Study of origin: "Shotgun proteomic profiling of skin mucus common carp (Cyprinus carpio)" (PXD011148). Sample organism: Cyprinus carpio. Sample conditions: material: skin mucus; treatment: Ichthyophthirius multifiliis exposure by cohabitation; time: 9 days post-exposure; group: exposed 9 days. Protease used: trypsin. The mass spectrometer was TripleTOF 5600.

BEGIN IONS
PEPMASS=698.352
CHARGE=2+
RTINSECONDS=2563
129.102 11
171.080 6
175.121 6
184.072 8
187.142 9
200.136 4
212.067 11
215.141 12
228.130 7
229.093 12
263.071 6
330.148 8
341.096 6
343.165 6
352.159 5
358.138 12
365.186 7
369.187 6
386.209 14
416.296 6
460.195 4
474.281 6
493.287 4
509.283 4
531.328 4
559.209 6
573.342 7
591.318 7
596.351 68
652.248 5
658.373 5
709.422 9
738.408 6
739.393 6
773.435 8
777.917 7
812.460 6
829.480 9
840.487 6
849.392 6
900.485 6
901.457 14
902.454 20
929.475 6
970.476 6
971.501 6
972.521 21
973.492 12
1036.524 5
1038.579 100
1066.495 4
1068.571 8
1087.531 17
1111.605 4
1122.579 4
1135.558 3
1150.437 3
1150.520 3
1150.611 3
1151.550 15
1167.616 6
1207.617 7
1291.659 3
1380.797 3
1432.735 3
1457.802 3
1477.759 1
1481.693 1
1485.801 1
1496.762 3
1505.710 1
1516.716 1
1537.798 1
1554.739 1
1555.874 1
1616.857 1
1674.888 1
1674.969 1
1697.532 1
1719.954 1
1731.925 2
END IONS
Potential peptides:
1) NNEPTMIPIPNR (confidence 99%)
Formula: C59H98N18O19S
Theoretical neutral mass: 1394.6976 Da
Intensity explained: 40%
Bonds covered: 7 of 11
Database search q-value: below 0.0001
Precursor neutral mass: 1394.689 Da
Fragment matches:
175.121 y1
212.067 b2-NH3
229.093 b2
330.148 int PTM
358.138 b3
369.187 y3-NH3
386.209 y3
596.351 y5
709.422 y6
840.487 y7
1038.579 y9
1150.611 y10-NH3
1167.616 y10